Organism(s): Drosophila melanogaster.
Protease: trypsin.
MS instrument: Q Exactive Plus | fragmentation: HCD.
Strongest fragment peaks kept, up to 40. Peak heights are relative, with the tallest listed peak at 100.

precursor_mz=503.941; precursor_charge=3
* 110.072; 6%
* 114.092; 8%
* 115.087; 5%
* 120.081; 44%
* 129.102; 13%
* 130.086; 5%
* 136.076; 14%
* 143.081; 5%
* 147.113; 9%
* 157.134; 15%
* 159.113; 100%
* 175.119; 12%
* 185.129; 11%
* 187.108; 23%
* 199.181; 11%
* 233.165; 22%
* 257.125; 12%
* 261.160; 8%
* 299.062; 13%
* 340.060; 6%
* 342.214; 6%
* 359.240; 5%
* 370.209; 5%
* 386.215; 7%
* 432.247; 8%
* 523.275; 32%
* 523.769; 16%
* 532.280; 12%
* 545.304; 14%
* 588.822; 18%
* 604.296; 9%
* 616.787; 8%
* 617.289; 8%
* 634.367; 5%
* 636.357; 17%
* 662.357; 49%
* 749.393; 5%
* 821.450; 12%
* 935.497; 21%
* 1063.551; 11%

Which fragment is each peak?
y1 +K (147.11), y5 (634.37), y6 +D (749.39), y8 +SV (935.50), y9 +Q (1063.55), y9²⁺ (532.28), y10²⁺ +L (588.82), b2 +SV (187.11), b6 (662.36), y1-H2O (129.10), y1-NH3 (130.09), y9-H2O²⁺ (523.28), y9-NH3²⁺ (523.77), a2 (159.11), int. FL-CO (233.17), int. FL (261.16), F immonium (120.08), Y immonium (136.08)

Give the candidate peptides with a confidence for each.
SVFLQSVDRPYAK
Reliability: firm

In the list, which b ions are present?
b2 and b6.

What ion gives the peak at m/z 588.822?
The signal at m/z 588.822 is annotated y10²⁺: the last 10 residues (LQSVDRPYAK), charge 2+.